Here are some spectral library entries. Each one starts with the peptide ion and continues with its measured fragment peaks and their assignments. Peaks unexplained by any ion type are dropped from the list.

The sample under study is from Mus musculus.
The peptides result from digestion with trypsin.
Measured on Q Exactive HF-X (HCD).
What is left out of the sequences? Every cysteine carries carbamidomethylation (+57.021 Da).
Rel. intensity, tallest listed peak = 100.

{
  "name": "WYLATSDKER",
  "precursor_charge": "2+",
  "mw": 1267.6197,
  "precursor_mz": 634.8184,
  "x": [136.076, 159.092, 175.119, 322.155, 350.150, 432.257, 460.247, 463.232, 617.304, 625.812, 626.308, 735.368, 806.401, 919.484, 1082.550],
  "height": [43, 47, 24, 93, 58, 18, 23, 15, 20, 28, 44, 44, 71, 100, 21],
  "annotation": ["imm(Y)", "imm(W)", "y(1)+", "a(2)+", "b(2)+", "y(3)+", "y(8)++", "b(3)+", "b(5)-H2O+", "p-H2O++", "p-NH3++", "y(6)+", "y(7)+", "y(8)+", "y(9)+"]
}
P(correct): 99%

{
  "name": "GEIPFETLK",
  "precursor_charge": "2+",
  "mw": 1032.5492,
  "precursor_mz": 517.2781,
  "x": [102.056, 120.081, 129.103, 147.113, 159.077, 187.072, 361.244, 367.708, 374.171, 475.219, 490.284, 637.356, 734.409, 847.492],
  "height": [4, 100, 9, 3, 7, 18, 3, 16, 3, 4, 3, 5, 38, 3],
  "annotation": ["imm(E)", "imm(F)", "y(1)-H2O+", "y(1)+", "a(2)+", "b(2)+", "y(3)+", "y(6)++", "internal PFE", "internal PFET", "y(4)+", "y(5)+", "y(6)+", "y(7)+"]
}
P(correct): 90%

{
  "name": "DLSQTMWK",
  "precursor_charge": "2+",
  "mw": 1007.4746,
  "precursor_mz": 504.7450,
  "x": [129.103, 130.087, 147.113, 201.124, 229.119, 333.192, 464.232, 565.280, 780.371],
  "height": [52, 19, 43, 100, 26, 14, 15, 10, 40],
  "annotation": ["y(1)-H2O+", "y(1)-NH3+", "y(1)+", "a(2)+", "b(2)+", "y(2)+", "y(3)+", "y(4)+", "y(6)+"]
}
P(correct): 99%

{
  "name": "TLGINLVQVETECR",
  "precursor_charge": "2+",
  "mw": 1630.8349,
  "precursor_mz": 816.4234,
  "x": [175.120, 187.144, 215.139, 272.161, 793.351, 921.409, 1020.478, 1247.606],
  "height": [29, 53, 48, 62, 44, 100, 77, 66],
  "annotation": ["y(1)+", "a(2)+", "b(2)+", "b(3)+", "y(6)+", "y(7)+", "y(8)+", "y(10)+"]
}
P(correct): 99%